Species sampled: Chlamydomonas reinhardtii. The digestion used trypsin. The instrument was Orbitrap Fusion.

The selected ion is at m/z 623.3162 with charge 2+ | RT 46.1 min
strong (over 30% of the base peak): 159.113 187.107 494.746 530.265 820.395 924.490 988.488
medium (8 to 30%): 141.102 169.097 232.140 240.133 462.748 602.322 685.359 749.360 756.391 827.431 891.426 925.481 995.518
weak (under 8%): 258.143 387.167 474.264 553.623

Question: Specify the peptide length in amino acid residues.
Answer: The peptide is 12 residues long.

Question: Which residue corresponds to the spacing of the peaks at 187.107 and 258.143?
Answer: The observed gap, 71.036, agrees with the residue mass of alanine (A), 71.037.

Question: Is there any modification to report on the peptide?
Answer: Yes. Reportable: oxidation on M7.

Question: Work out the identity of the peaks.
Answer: 232.140 (y2+), 474.264 (y4+), 602.322 (y5+), 749.360 (y6+), 820.395 (y7+), 891.426 (y8+), 988.488 (y9+), 494.746 (y9++), 530.265 (y10++), 187.107 (b2+), 258.143 (b3+), 685.359 (y6-CH4SO+), 827.431 (y8-CH4SO+), 924.490 (y9-CH4SO+), 462.748 (y9-CH4SO++), 995.518 (y10-CH4SO+), 169.097 (b2-H2O+), 240.133 (b3-H2O+), 159.113 (a2+), 387.167 (internal PAAM(ox))

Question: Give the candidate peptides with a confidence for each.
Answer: {"SVAPAAM(ox)QELGR": "99%"}